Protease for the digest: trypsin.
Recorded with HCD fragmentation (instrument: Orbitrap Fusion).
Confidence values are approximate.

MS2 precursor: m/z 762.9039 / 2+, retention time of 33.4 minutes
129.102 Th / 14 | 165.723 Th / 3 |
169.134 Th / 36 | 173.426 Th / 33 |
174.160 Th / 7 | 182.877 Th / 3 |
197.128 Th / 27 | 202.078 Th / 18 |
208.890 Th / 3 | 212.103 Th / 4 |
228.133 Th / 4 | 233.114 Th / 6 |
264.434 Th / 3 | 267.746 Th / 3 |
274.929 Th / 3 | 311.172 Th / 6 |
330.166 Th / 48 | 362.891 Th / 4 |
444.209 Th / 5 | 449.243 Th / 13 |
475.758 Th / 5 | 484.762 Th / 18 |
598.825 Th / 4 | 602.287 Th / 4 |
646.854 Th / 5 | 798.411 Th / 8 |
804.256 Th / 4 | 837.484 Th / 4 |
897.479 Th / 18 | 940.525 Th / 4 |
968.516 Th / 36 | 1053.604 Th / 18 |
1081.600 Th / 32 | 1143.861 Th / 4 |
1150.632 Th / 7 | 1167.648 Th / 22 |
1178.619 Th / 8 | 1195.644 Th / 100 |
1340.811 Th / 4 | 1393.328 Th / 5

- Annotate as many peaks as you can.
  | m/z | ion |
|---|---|
| 233.114 | y2 |
| 330.166 | y3 |
| 444.209 | y4 |
| 602.287 | b6 |
| 798.411 | b8 |
| 897.479 | b9 |
| 449.243 | b9^2 |
| 968.516 | b10 |
| 484.762 | b10^2 |
| 1081.600 | b11 |
| 1195.644 | b12 |
| 646.854 | b13^2 |
| 475.758 | b10-18^2 |
| 1178.619 | b12-17 |
| 940.525 | a10 |
| 1053.604 | a11 |
| 1167.648 | a12 |
| 169.134 | internal-PV-28 |
| 197.128 | internal-PV |
| 212.103 | internal-NP |
| 228.133 | internal-LN |
| 311.172 | internal-NPV |

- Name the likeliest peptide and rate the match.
  ASEASRPVVALNPVD
Confidence in the match: high

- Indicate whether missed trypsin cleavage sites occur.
  Count: 0.

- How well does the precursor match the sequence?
  The calculated m/z is 762.9045, so the error is -0.7 ppm.

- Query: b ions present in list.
  b6, b8, b9, b10, b11, b12 and b13.